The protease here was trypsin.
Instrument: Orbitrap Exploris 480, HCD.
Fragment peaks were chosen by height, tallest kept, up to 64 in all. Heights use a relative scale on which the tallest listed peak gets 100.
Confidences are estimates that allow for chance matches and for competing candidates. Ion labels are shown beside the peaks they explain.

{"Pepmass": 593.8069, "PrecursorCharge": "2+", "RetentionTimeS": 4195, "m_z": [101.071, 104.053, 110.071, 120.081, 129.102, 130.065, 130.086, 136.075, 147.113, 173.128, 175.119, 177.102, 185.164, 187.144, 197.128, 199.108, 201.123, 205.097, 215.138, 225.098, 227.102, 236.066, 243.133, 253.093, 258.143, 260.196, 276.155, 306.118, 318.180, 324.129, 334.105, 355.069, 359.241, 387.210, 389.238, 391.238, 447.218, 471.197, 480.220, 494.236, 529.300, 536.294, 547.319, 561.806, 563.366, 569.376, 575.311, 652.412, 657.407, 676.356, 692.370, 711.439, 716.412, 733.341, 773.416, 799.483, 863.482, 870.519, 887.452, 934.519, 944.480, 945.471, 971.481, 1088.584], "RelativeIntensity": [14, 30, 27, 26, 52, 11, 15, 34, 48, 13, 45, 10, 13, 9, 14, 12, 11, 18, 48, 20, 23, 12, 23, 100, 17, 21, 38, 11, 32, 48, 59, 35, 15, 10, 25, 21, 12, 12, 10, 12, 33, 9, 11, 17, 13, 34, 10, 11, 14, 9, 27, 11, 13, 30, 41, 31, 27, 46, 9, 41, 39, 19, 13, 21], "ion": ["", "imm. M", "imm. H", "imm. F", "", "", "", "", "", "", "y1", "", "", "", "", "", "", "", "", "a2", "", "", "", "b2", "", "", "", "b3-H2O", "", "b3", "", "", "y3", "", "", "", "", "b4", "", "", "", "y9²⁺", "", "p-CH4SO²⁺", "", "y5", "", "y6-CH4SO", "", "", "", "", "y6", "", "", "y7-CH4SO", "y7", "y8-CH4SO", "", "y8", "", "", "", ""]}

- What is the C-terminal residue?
  Arginine (R)

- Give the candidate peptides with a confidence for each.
  1. DHAFM[Oxidation]PIAIR [99%]
Apparently also in the isolation window: HADVAVVVTNPEVSSVR (3+), giving 494.236 b5, 547.319 y5, 692.370 b7, 773.416 y7, 887.452 y8